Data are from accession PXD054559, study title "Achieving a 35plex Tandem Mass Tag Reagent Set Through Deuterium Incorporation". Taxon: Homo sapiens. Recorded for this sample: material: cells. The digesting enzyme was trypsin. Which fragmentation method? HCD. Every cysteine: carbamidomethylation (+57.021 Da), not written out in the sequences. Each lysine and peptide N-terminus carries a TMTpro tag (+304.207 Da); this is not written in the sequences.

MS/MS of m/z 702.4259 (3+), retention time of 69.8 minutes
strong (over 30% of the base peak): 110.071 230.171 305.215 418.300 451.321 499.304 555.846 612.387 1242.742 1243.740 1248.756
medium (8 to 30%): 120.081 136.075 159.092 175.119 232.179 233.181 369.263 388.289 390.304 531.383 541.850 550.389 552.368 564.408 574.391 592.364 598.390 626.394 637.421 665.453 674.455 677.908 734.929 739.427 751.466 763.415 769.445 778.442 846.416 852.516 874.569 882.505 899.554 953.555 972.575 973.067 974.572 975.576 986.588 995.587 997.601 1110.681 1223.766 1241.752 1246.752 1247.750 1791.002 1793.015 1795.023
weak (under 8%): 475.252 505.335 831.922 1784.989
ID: KMELLMNSVK - 0.99
Chemical formula: C75[13C]21H168N16[15N]6O24S2 | Error: -0.5 ppm | Matched intensity: 36% | Cleavages seen: 8 of 9 | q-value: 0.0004 | Measured neutral mass: 2104.256 Da | Residues the ladder does not order: M2-E3
Peak identities: 305.215: whole tag; 369.263: b1^2; 451.321: y1; 499.304: b3^2; 550.389: y2; 555.846: b4^2; 612.387: b5^2; 637.421: y3; 677.908: b6^2; 734.929: b7^2; 751.466: y4; 769.445: b8-H2O^2; 778.442: b8^2; 882.505: y5; 995.587: y6; 997.601: b3; 1110.681: b4; 1223.766: b5